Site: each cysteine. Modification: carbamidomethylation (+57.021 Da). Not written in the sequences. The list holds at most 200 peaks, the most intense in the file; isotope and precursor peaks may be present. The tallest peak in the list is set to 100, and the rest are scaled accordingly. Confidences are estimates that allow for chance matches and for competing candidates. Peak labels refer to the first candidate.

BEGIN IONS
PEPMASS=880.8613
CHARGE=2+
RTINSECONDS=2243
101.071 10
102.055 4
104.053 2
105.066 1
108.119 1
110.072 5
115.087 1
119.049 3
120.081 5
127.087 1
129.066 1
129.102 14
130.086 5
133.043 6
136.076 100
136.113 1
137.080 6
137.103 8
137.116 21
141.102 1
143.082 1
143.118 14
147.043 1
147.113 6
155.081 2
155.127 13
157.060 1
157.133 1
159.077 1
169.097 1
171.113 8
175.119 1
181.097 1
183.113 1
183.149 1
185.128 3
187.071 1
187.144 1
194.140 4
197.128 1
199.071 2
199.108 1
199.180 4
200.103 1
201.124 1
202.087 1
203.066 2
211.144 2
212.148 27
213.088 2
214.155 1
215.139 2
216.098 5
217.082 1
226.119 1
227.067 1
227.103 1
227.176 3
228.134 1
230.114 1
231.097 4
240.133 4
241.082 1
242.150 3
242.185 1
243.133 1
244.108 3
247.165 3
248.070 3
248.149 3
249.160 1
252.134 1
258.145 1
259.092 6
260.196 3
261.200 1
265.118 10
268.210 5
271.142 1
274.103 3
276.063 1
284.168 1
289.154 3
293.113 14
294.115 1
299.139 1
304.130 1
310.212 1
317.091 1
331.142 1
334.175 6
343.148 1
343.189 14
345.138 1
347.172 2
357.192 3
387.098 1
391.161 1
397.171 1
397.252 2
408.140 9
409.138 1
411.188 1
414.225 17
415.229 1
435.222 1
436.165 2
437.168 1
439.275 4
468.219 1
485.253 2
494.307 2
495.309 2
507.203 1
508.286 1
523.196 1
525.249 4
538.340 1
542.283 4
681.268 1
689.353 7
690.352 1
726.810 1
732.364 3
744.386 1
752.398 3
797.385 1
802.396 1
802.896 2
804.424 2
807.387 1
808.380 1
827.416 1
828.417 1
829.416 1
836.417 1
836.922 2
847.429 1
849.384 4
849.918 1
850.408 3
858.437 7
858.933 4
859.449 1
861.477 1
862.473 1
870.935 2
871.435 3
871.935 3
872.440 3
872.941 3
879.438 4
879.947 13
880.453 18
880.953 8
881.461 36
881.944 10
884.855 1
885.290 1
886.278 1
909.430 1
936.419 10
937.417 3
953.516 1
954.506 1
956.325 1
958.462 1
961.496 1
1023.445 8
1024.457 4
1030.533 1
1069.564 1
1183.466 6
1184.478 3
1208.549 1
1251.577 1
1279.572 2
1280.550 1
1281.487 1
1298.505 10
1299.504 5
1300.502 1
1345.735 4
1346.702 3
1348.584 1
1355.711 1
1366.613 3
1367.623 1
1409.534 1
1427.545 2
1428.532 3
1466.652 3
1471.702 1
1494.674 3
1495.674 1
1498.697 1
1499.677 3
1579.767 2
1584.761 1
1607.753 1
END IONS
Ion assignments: y1+ 155.127, y2+ 212.148, y3+ 343.189, y4+ 414.225, y5+ 542.283, y6+ 689.353, y7+ 849.384, y8+ 936.419, y9+ 1023.445, y11+ 1298.505, y12+ 1427.545, b2+ 171.113, b3+ 334.175, y1-H2O+ 137.116, y2-H2O+ 194.140, y11-NH3+ 1281.487, y12-H2O+ 1409.534, a2+ 143.118, internal QA 200.103, internal CS 248.070, internal YE-CO 265.118, internal DC 276.063, internal YE 293.113, internal QAM 331.142, internal FQA 347.172, internal YED 408.140, internal CFQ 436.165, internal CFQA 507.203, internal SCFQ 523.196, imm(Q) 101.071, imm(E) 102.055, imm(M) 104.053, imm(F) 120.081, imm(C(cam)) 133.043, imm(Y) 136.076, imm(Y) 13C 137.080, internal YE 13C 294.115, y4+ 13C 415.229, internal CFQ 13C 437.168, y6+ 13C 690.352, y8+ 13C 937.417, y9+ 13C 1024.457, y11+ 13C 1299.504, y11+ 13C2 1300.502
Top hit: GLYEDCSSCFQAMGK[Label:13C(6)15N(2)]
Certainty: 99%
Alternative assignments: n/a
Error: -0.8 ppm | Matched intensity: 49% | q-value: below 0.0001 | Protein: Cytokine-like nuclear factor N-PAC (GLYR1, Q49A26) | Organism: Homo sapiens

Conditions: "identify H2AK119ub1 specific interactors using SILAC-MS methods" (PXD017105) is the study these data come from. Origin (species): Homo sapiens. Recorded for this sample: strain: HEK293T; material: nuclear extract pull-down; extract: mononucleosome pull-down, in-gel digest; bait: H2AK119ub1 mononucleosome and unmodified H2A mononucleosome mixed. Digested with trypsin. Setup: Q Exactive, HCD.